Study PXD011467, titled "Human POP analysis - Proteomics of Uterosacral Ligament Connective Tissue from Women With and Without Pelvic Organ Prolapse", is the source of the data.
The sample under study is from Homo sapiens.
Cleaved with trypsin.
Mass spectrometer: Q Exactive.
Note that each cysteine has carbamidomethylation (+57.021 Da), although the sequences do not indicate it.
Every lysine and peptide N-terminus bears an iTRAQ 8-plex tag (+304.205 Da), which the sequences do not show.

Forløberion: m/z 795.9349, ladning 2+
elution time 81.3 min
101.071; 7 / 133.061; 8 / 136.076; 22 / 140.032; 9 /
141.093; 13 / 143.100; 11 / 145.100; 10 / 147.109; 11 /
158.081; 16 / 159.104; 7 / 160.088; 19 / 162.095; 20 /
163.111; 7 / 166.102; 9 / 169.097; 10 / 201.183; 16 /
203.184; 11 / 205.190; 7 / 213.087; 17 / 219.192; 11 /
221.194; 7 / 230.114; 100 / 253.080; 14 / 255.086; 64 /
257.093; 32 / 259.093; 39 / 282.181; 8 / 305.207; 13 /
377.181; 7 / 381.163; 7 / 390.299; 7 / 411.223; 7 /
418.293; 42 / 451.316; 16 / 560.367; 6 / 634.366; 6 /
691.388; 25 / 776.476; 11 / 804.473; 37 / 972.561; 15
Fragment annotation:
133.061,y1 +N
230.114,y2 +P
377.181,y3 +F
418.293,b1 +I
634.366,b3 +SE
691.388,b4 +G
804.473,b5 +L
972.561,b7 +PA
213.087,y2-NH3
390.299,a1
776.476,a5
282.181,internal LPA
411.223,internal PALE
Likeliest peptide: ISEGLPALEFPN (confident)
Modifications: only the fixed ones | Theoretical neutral mass: 1589.8608 Da | Precursor error: -3.5 ppm | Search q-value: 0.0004 | Protein: Complement component C9 (C9, P02748) | Organism: Homo sapiens | Peptide ends: one end was not made by the enzyme